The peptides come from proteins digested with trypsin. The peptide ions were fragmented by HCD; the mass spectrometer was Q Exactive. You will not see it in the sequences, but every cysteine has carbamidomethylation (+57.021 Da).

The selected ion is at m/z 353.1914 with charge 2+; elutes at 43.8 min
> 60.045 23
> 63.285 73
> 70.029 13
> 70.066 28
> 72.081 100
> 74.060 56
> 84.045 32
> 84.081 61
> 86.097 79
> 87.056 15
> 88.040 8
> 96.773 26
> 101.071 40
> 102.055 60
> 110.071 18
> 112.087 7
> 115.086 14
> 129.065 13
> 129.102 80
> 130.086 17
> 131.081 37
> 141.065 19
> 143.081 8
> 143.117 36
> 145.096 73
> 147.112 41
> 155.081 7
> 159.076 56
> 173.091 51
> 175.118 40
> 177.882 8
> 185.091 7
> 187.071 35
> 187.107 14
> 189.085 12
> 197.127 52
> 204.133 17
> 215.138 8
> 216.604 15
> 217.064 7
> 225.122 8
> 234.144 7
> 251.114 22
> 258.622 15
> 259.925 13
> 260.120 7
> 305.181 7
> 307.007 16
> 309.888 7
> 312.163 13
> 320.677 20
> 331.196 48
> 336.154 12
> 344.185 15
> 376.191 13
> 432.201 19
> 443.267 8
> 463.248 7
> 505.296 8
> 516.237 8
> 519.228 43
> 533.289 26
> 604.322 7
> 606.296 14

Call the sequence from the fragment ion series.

With m/z 353.1914 and charge 2+, the precursor has a neutral mass of 704.368 Da.

y series, C-terminal residue first, counted from water plus a proton (19.018):
y1 147.112: +128.094 = K
y2 234.144: +87.032 = S
y3 331.196: +97.052 = P
y5 533.289: +202.093 = a gap, perhaps A + M, or T + T
y6 604.322: +71.033 = A
MH+ exceeds the last y ion by 101.05, corresponding to T

The steps fix TA(202.093 Da)PSK, where a mass stands for residues that they leave open.

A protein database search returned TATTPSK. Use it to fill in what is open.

Gap 202.093 -> TT (202.095)
Peptide mass: 704.370 Da (calculated).

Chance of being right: 0.99
Assigned peaks: S immonium = 60.045, P immonium = 70.066, a1 = 74.060, K-NH3 immonium = 84.081, y1-H2O = 129.102, y1-NH3 = 130.086, a2 = 145.096, y1 = 147.112, b2-H2O = 155.081, b2 = 173.091, y2 = 234.144, y3 = 331.196, precursor-H2O^2 = 344.185, y5 = 533.289, y6 = 604.322